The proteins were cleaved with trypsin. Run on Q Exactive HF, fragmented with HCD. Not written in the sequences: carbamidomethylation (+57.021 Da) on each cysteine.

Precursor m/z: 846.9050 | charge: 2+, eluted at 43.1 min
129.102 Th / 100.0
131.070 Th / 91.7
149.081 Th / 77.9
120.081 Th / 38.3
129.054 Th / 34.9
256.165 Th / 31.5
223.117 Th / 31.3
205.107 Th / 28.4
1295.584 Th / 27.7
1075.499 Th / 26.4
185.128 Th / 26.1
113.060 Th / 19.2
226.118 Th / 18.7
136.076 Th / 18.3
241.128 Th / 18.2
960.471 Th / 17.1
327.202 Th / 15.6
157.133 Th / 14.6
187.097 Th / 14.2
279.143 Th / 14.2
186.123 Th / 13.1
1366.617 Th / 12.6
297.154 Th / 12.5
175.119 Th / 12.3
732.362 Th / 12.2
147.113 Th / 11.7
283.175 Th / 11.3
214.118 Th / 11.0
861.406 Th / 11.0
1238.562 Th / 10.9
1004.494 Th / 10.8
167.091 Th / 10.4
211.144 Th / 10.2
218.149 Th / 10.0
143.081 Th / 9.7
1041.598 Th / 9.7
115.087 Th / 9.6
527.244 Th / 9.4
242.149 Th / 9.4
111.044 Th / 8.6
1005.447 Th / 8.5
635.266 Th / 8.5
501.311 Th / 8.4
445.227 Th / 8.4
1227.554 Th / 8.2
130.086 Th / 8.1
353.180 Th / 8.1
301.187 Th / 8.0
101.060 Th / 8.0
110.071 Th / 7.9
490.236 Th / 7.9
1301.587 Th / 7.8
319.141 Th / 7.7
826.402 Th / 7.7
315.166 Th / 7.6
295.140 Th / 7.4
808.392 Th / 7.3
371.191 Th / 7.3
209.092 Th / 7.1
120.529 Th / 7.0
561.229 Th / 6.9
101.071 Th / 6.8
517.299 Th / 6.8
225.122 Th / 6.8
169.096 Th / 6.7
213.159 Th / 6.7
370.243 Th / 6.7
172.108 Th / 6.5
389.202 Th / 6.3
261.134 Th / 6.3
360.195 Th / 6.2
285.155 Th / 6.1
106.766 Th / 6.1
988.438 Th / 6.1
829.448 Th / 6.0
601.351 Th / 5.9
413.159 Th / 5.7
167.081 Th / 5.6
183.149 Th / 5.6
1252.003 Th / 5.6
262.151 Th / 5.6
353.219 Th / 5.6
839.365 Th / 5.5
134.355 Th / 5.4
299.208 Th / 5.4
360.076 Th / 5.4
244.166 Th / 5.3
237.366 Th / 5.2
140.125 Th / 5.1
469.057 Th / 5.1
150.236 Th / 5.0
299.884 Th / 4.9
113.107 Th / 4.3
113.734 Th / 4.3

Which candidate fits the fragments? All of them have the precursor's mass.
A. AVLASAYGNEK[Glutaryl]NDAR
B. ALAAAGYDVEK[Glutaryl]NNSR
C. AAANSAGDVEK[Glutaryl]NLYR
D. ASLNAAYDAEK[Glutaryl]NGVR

Candidate B: ALAAAGYDVEK[Glutaryl]NNSR. Ion matches (b and y): 1 for A, 13 for B, 3 for C and 1 for D.

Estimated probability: 90%
Labelled peaks:
m/z 136.08: immonium Y
m/z 157.13: a2+
m/z 175.12: y1+
m/z 185.13: b2+
m/z 214.12: AAA internal
m/z 256.17: b3+
m/z 262.15: y2+
m/z 299.21: a4+
m/z 327.20: b4+
m/z 490.24: y4+
m/z 732.36: y5+
m/z 861.41: y6+
m/z 960.47: y7+
m/z 1075.50: y8+
m/z 1238.56: y9+
m/z 1295.58: y10+
m/z 1366.62: y11+